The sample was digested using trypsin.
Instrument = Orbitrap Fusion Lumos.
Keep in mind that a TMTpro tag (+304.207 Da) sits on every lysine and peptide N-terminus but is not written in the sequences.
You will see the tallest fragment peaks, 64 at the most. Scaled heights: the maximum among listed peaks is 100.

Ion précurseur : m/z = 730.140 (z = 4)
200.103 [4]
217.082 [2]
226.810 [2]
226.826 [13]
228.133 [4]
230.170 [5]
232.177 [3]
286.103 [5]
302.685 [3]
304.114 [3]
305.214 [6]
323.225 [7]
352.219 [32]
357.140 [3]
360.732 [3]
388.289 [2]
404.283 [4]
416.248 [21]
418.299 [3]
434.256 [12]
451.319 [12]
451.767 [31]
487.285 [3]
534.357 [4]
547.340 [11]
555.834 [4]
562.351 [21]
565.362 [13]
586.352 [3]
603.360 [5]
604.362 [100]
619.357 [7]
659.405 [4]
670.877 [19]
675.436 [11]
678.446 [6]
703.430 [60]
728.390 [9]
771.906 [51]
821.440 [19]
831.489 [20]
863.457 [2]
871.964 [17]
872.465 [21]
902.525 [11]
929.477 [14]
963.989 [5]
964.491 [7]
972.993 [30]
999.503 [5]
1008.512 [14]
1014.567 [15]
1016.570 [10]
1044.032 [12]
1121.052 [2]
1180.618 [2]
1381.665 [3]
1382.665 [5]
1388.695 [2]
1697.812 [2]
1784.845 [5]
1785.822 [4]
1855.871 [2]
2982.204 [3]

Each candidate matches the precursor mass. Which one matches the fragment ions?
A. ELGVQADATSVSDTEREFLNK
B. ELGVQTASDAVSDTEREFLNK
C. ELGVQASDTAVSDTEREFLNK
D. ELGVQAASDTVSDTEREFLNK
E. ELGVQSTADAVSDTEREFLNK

Answer: D

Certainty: 0.99
Peak annotations:
200.103,internal QA
217.082,internal DT
228.133,internal VQ
286.103,internal SDT-H2O
304.114,internal SDT
305.214,intact tag
434.256,b1
451.319,y1
547.340,b2
555.834,y6(2+)
565.362,y2
586.352,b3-H2O
604.362,b3
670.877,y8(2+)
675.436,a4
678.446,y3
703.430,b4
728.390,y9(2+)
771.906,y10(2+)
821.440,y11(2+)
831.489,b5
863.457,y12-NH3(2+)
871.964,y12(2+)
872.465,y12(2+) M+1
902.525,b6
929.477,y13(2+)
963.989,y14-H2O(2+)
964.491,y14-H2O(2+) M+1
972.993,y14(2+)
999.503,y15-H2O(2+)
1008.512,y15(2+)
1044.032,y16(2+)